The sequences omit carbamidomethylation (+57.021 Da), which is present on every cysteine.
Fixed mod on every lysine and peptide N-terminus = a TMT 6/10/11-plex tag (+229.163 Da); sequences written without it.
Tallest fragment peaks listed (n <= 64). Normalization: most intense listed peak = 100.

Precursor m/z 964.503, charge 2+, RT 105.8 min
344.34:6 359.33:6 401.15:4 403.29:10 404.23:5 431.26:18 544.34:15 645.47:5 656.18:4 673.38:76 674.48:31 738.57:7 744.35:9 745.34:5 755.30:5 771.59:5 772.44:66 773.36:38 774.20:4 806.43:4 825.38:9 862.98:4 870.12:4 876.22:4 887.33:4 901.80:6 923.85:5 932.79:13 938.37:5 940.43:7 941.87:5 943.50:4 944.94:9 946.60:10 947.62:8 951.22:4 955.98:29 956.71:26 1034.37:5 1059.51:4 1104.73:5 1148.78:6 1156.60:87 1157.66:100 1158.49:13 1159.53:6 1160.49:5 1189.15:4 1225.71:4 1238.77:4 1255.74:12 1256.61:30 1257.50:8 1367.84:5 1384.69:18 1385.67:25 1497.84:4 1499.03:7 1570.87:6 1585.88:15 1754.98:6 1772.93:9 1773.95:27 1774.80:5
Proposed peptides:
- NSIEVPAYSSYEALR, probability 99%
Mods: only the fixed ones; Chemical formula: C83[13C]4H135N20[15N]O28; Intensity explained: 49%; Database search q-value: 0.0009; Taxon: Paratrimastix pyriformis; Measured neutral mass: 1926.991 Da
Annotation:
344.34  b1
359.33  y3
403.29  a2
431.26  b2
544.34  b3
645.47  a4
673.38  b4
674.48  b4 M+1
738.57  y6
744.35  a5
755.30  b5-NH3
772.44  b5
773.36  b5 M+1
825.38  y7
940.43  b7
1059.51  y9
1156.60  y10
1238.77  y11-NH3
1255.74  y11
1384.69  y12
1497.84  y13

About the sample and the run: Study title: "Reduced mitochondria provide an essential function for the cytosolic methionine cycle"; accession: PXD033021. The specimen is from Paratrimastix pyriformis. Experimental condition: material: cells; tmt channels: differential centrifugation subcellular fractions (LOPIT). The protein sample was treated with trypsin for digestion. The instrument was Orbitrap Fusion, and the fragmentation method was CID. Low-resolution MS/MS; allow 0.5 m/z on fragment masses.